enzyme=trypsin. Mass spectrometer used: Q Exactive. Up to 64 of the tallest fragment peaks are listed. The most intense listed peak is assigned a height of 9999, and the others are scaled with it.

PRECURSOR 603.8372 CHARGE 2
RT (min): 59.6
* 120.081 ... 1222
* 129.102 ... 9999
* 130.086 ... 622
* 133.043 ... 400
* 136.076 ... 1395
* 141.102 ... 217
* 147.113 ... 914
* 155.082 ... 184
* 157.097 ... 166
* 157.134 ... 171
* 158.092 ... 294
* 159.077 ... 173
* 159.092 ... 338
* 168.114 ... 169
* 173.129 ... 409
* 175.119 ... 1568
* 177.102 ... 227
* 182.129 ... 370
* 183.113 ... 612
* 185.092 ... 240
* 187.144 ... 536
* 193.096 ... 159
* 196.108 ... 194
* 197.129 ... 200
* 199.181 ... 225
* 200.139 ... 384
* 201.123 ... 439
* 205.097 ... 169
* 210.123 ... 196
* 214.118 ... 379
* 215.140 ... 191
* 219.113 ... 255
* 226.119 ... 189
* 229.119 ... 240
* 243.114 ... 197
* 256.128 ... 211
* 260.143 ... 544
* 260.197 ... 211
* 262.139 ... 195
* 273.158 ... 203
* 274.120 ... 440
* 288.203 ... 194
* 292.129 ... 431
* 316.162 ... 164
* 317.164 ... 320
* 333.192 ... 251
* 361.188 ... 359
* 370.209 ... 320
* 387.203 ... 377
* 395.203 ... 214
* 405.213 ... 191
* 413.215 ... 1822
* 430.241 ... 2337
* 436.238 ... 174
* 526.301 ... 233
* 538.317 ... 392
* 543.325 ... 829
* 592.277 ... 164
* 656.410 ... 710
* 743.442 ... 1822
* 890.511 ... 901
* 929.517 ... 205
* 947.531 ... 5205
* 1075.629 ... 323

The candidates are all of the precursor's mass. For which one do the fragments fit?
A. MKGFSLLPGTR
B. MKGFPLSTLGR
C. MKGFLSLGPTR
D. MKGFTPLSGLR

MKGFSLLPGTR, listed as A. Totals of matched b and y ions: 12 for A, 8 for B, 10 for C and 9 for D.

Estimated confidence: high
Identified fragments: 120.08 = imm F, 155.08 = int. PG, 158.09 = y(1)-NH3, 159.08 = int. GT, 173.13 = int. SL-CO, 175.12 = y(1), 177.10 = int. GF-CO, 183.11 = int. SL-H2O, 201.12 = int. SL, 205.10 = int. GF, 243.11 = b(2)-NH3, 256.13 = int. PGT, 260.14 = b(2), 274.12 = int. GFS-H2O, 292.13 = int. GFS, 316.16 = y(3)-NH3, 317.16 = b(3), 333.19 = y(3), 405.21 = int. GFSL, 413.22 = y(4)-NH3, 430.24 = y(4), 526.30 = y(5)-NH3, 538.32 = y(10)^2, 543.33 = y(5), 656.41 = y(6), 743.44 = y(7), 890.51 = y(8), 929.52 = y(9)-H2O, 947.53 = y(9), 1075.63 = y(10)